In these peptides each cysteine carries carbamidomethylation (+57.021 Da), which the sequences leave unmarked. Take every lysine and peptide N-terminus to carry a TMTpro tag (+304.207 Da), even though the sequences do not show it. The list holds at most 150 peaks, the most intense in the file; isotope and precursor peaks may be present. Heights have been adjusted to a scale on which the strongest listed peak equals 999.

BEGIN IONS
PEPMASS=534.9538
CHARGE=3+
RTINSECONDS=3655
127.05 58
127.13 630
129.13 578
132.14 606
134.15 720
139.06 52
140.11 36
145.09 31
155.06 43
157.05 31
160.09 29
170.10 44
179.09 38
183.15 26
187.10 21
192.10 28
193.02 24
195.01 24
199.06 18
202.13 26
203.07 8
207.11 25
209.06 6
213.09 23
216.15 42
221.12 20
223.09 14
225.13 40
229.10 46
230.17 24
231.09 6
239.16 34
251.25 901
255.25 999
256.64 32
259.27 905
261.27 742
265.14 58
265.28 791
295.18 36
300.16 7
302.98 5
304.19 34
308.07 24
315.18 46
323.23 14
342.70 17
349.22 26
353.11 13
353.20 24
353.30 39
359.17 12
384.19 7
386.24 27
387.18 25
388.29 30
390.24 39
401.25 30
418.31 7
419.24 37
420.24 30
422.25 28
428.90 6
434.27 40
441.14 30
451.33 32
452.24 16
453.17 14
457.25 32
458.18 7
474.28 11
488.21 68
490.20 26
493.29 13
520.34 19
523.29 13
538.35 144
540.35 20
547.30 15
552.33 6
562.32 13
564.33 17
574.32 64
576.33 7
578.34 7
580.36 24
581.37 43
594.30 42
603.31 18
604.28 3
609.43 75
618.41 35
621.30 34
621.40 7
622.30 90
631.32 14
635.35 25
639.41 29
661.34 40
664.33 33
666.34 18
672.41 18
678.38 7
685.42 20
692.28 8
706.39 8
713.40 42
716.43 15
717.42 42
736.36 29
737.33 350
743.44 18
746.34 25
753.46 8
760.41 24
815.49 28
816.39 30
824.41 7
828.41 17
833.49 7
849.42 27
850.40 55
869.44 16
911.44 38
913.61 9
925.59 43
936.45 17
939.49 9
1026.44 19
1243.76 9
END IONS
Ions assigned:
mz,ion
451.33,y1
538.35,y2
639.41,y3
622.30,b3
737.33,b4
850.40,b5
520.34,y2-H2O
621.40,y3-H2O
604.28,b3-H2O
594.30,a3
127.13,tag reporter
129.13,tag reporter
132.14,tag reporter
134.15,tag reporter
Hits:
1. DDSDINTSK - 90%
Elemental formula: C54[13C]14H113N13[15N]4O26
Calculated monoisotopic mass: 1601.8394 Da
Error: +0.1 ppm
Backbone bonds with an ion: 6 of 8
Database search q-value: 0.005
Measured neutral mass: 1601.840 Da
Stretches of unproven order: D1-S3

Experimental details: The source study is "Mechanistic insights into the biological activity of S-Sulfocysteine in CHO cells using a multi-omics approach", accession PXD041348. The sample analysed here came from Cricetulus griseus. Sample conditions: run type: fraction series; strain: CHO-K1 GS; material: cells; extract: tryptic peptides, high pH reversed-phase fraction; fraction: fraction 1. Digest: trypsin. The instrument used was timsTOF Pro.